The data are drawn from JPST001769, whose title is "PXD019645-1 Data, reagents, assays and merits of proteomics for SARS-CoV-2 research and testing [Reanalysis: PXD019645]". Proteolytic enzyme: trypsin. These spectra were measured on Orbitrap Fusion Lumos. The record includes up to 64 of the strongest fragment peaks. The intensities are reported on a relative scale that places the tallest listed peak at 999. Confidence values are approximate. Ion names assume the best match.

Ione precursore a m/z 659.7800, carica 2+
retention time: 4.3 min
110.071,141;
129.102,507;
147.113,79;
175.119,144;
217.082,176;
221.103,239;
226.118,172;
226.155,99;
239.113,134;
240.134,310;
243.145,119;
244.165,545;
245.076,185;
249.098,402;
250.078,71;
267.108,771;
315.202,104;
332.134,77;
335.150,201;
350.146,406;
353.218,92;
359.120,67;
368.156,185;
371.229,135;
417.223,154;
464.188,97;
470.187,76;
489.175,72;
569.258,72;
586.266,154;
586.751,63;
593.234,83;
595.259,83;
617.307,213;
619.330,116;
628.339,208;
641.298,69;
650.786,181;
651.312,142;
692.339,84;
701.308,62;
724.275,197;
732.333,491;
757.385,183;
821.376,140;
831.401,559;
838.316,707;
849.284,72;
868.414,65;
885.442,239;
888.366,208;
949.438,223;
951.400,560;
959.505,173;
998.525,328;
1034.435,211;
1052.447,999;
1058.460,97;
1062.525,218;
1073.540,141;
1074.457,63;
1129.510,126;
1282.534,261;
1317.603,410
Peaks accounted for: 175.119 y1, 335.150 y2, 464.188 y3, 593.234 y4, 724.275 y5, 838.316 y6, 951.400 y7, 1052.447 y8, 595.259 y9++, 267.108 b2, 368.156 b3, 1034.435 y8-H2O, 249.098 b2-H2O, 350.146 b3-H2O, 239.113 a2, 110.071 imm H
Best candidate: EHTINMEEC[Carbamidomethyl]R (confidence 99%)
PTMs: carbamidomethylation on C9
Chemical formula: C51H83N17O20S2
Monoisotopic mass: 1317.5442 Da
Matched intensity: 38%
Cleavages seen: 9 of 9
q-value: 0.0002
Precursor neutral mass: 1317.545 Da